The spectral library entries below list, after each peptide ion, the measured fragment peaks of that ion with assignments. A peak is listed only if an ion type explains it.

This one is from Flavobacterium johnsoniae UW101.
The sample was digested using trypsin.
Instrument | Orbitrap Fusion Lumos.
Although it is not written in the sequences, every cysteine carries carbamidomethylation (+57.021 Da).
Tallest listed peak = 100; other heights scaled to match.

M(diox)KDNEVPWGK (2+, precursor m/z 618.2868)
129.101 [77] "y1-H2O",
130.085 [10] "y1-NH3",
147.112 [18] "y1",
159.091 [4] "Imm-W",
186.123 [6] "y2-H2O",
204.133 [35] "y2",
256.143 [12] "int PW-CO",
275.104 [4] "b2-NH3",
284.138 [17] "int PW",
292.131 [22] "b2",
341.158 [8] "int PWG",
359.118 [8] "int DNE",
389.146 [7] "b3-H2O",
390.211 [19] "y3",
407.156 [12] "b3",
458.185 [6] "int DNEV",
469.253 [7] "y4-H2O",
487.263 [100] "y4",
536.773 [5] "y9++",
586.332 [10] "y5",
622.244 [3] "a5",
633.214 [5] "b5-NH3",
650.243 [9] "b5",
715.374 [6] "y6",
721.315 [9] "a6",
732.281 [10] "b6-NH3",
749.309 [18] "b6",
829.415 [6] "y7",
944.441 [18] "y8",
1032.437 [4] "b8"
Probability correct: 0.90

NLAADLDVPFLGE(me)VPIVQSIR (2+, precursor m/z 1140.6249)
175.118 [3] "y1",
183.111 [2] "int SI-H2O",
200.138 [11] "a2",
201.123 [1] "int SI",
211.143 [3] "int PI",
217.133 [3] "int PF-CO",
228.133 [22] "b2",
229.117 [3] "int DL",
245.128 [4] "int PF",
258.107 [4] "int AAD",
271.174 [2] "a3",
282.143 [3] "b3-NH3",
299.170 [14] "b3",
344.144 [5] "int DLD",
353.180 [2] "b4-NH3",
358.211 [3] "y3-NH3",
370.207 [3] "b4",
371.191 [3] "int LAAD",
375.233 [4] "y3",
397.206 [2] "int GE(me)VP",
415.180 [4] "int ADLD",
438.269 [3] "int PIVQ",
467.222 [2] "b5-H2O",
468.207 [4] "b5-NH3",
485.233 [4] "b5",
503.291 [4] "y4",
558.289 [5] "int PFLGE(me)",
598.316 [3] "b6",
602.359 [4] "y5",
657.358 [4] "int PFLGE(me)V",
696.313 [2] "b7-NH3",
713.342 [4] "b7",
795.391 [2] "b8-NH3",
795.468 [4] "y7-NH3",
812.410 [2] "b8",
812.494 [26] "y7",
911.561 [6] "y8",
1054.617 [4] "y9",
1111.639 [22] "y10",
1224.722 [9] "y11",
1371.787 [4] "y12",
1450.823 [2] "y13-H2O",
1451.821 [3] "y13-NH3",
1468.840 [100] "y13",
1567.907 [9] "y14",
1682.933 [7] "y15",
1796.008 [2] "y16",
1911.042 [2] "y17"
Probability correct: 0.90

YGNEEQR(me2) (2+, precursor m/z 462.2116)
136.075 [100] "Imm-Y",
172.071 [1] "int GN",
186.123 [3] "y1-NH3",
193.096 [8] "a2",
203.149 [6] "y1",
221.091 [11] "b2",
226.081 [1] "int NE-H2O",
244.092 [2] "int NE",
301.113 [1] "int GNE",
314.181 [5] "y2-NH3",
331.207 [21] "y2",
335.134 [3] "b3",
442.238 [2] "y3-H2O",
460.249 [14] "y3",
571.280 [5] "y4-H2O",
589.290 [14] "y4",
685.322 [1] "y5-H2O",
686.306 [6] "y5-NH3",
703.332 [27] "y5",
742.342 [2] "y6-H2O",
743.327 [18] "y6-NH3",
760.353 [71] "y6"
Probability correct: 0.90